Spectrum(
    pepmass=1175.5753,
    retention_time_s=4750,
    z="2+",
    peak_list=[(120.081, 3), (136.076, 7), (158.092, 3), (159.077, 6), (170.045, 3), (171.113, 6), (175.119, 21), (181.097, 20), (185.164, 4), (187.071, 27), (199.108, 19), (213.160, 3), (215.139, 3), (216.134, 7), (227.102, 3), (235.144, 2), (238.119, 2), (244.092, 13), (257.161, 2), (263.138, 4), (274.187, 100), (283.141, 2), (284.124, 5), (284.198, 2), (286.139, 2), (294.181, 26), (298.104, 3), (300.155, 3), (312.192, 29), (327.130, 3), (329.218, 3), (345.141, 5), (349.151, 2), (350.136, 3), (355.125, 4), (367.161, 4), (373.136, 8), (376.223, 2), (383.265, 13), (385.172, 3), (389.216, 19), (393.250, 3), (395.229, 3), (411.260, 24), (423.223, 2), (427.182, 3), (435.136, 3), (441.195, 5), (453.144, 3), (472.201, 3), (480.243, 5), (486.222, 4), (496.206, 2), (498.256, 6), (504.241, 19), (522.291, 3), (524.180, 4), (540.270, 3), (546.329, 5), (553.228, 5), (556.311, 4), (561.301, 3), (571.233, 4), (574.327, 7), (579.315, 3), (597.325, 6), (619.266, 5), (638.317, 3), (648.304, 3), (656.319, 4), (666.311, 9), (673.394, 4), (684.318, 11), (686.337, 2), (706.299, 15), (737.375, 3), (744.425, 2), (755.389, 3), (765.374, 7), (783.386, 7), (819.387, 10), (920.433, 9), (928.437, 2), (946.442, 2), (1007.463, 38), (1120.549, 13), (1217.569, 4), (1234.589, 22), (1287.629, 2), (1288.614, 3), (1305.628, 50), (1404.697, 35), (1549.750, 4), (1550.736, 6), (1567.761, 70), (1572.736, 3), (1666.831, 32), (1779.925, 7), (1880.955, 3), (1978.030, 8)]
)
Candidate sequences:
  GEGEPTLVYVANISTLSDDDVR - 0.99
Chemical formula: C100H160N26O39; Calculated mass: 2349.1336 Da; Matched intensity: 84%; Backbone bonds with an ion: 20 of 21; From protein: RRM domain-containing protein (PTSG_03055, F2U446); Protein positions: 121-142; Organism: Salpingoeca rosetta
Annotated peaks: imm Y at 136.076, y1-17 at 158.092, a2 at 159.077, int(VA) at 171.113, y1 at 175.119, int(PT-18) at 181.097, int(LV-28) at 185.164, b2 at 187.071, int(PT) at 199.108, int(LV) at 213.160, int(TL) at 215.139, int(EP) at 227.102, int(VY-28) at 235.144, b3 at 244.092, y2-17 at 257.161, int(VY) at 263.138, y2 at 274.187, int(GEP) at 284.124, int(PTL-18) at 294.181, int(PTL) at 312.192, a4 at 345.141, b4-18 at 355.125, b4 at 373.136, int(LVY) at 376.223, int(GEPT) at 385.172, y3 at 389.216, int(PTLV) at 411.260, y4 at 504.241, b6-18 at 553.228, b6 at 571.233, int(PTLVY) at 574.327, y5 at 619.266, b7-18 at 666.311, int(PTLVYV) at 673.394, b7 at 684.318, y6 at 706.299, a8 at 755.389, b8-18 at 765.374, b8 at 783.386, y7 at 819.387, y8 at 920.433, b9-18 at 928.437, b9 at 946.442, y9 at 1007.463, y10 at 1120.549, y11-17 at 1217.569, y11 at 1234.589, y12-18 at 1287.629, y12-17 at 1288.614, y12 at 1305.628, y13 at 1404.697, y14-18 at 1549.750, y14-17 at 1550.736, y14 at 1567.761, y15 at 1666.831, y16 at 1779.925, y17 at 1880.955, y18 at 1978.030

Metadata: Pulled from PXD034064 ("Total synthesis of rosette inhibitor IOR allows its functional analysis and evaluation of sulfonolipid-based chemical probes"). Digest: trypsin.